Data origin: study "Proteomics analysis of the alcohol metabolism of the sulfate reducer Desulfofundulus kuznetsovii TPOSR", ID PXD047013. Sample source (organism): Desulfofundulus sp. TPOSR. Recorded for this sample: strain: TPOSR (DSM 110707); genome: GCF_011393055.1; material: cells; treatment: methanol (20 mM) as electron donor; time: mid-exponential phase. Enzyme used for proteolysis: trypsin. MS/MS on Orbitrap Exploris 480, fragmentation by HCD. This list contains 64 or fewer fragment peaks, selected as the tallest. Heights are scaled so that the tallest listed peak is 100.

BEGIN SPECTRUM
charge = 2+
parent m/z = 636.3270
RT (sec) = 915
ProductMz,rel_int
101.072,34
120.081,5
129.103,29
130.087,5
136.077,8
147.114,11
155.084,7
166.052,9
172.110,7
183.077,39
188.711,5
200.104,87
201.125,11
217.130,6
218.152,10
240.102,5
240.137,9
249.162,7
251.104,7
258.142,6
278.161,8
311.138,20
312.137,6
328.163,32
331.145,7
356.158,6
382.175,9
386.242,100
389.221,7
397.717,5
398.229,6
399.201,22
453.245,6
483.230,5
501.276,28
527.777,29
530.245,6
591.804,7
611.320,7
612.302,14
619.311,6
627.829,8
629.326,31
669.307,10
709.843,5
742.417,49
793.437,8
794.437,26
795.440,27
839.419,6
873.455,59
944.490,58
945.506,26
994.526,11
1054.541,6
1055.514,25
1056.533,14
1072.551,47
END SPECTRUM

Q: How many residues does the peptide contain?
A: Length: 12 residues.

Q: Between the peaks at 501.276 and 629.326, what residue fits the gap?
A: The difference is 128.050, which corresponds to glutamine (Q), residue mass 128.059.

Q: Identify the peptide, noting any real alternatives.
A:
- AQQAMLQDPAAK	firm

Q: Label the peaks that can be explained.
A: imm Q 101.072, y1-H2O+ 129.103, y1-NH3+ 130.087, y1+ 147.114, a2+ 172.110, b2-NH3+ 183.077, b2+ 200.104, y2-NH3+ 201.125, y2+ 218.152, internal PAA 240.137, b3-NH3+ 311.138, b3+ 328.163, internal QAM 331.145, b4-NH3+ 382.175, y4+ 386.242, b4+ 399.201, y5+ 501.276, y10-H2O++ 527.777, b5+ 530.245, y11-H2O++ 591.804, y6-H2O+ 611.320, y6-NH3+ 612.302, y6+ 629.326, y7+ 742.417, y8+ 873.455, y9+ 944.490, y10-H2O+ 1054.541, y10-NH3+ 1055.514, y10+ 1072.551

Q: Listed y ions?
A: y1, y2, y4, y5, y6, y7, y8, y9 and y10.

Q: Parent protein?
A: Cell fate regulator YlbF, YheA/YmcA/DUF963 family (Controls sporulation, competence, biofilm development) (SAMN02745219_00453, A0A1M6BMU0, Desulfofundulus thermosubterraneus), residues 26 to 37.